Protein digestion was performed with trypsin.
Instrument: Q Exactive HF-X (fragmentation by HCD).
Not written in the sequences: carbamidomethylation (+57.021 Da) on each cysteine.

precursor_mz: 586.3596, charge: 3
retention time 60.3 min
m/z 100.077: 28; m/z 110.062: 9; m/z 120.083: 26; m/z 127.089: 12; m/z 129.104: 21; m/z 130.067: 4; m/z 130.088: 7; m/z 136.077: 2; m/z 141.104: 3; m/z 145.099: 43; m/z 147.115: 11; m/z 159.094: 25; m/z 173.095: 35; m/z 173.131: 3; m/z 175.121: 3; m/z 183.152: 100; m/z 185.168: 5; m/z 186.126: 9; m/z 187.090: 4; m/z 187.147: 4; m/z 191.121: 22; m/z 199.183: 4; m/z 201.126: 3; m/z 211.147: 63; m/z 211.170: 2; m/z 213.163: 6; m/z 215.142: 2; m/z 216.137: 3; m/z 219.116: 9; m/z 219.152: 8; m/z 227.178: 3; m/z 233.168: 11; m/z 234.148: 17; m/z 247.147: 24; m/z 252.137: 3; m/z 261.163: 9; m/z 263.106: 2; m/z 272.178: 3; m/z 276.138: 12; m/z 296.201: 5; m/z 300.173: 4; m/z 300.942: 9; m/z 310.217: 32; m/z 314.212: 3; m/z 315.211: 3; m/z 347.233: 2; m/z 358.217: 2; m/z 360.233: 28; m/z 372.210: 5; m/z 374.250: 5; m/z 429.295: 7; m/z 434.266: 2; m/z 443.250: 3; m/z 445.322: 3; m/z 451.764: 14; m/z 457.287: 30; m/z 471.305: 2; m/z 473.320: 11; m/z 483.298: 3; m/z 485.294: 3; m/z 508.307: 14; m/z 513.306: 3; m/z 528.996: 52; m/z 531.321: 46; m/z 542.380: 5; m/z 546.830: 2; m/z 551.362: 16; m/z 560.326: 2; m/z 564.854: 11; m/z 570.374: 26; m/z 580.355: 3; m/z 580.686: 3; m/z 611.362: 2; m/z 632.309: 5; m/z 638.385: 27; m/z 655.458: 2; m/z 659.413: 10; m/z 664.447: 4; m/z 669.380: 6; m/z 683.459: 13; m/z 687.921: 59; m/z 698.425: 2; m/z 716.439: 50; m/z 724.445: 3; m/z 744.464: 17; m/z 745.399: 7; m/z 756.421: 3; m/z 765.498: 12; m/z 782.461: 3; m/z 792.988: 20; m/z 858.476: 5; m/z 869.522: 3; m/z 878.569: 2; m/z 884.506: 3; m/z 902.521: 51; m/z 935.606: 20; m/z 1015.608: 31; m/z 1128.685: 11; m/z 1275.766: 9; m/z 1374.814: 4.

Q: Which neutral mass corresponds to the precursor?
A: Evaluating 3 × (m/z − 1.00728) gives 1756.057 Da.

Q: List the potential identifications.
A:
- ATPIVFILWGKPSISK (very high)

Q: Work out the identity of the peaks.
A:
120.083  imm(F)
129.104  y1-H2O
130.088  y1-NH3
145.099  a2
147.115  y1
159.094  imm(W)
173.095  b2
173.131  internal SI-CO
183.152  internal PI-CO
185.168  internal IV-CO
186.126  internal GK
199.183  internal IL-CO
201.126  internal SI
211.147  internal PI
213.163  internal IV
216.137  y2-H2O
219.152  internal VF-CO
227.178  internal IL
233.168  internal FI-CO
234.148  y2
247.147  internal VF
252.137  b3-H2O
261.163  internal FI
272.178  internal LW-CO
300.173  internal LW
310.217  internal PIV
347.233  y3
360.233  internal IVF
372.210  internal WGK
374.250  internal FIL
434.266  y4
443.250  y8-NH3^2
451.764  y8^2
457.287  internal PIVF
473.320  internal IVFI
485.294  internal LWGK
508.307  y9^2
513.306  y5-H2O
528.996  y14^3
531.321  y5
560.326  internal FILW
564.854  y10^2
570.374  internal PIVFI
580.355  prec-H2O^3
580.686  prec-NH3^3
611.362  b6-H2O
638.385  y11^2
659.413  y6
683.459  internal PIVFIL
687.921  y12^2
698.425  y7-H2O
716.439  y7
724.445  b7-H2O
744.464  y13^2
792.988  y14^2
884.506  y8-H2O
902.521  y8
1015.608  y9
1128.685  y10
1275.766  y11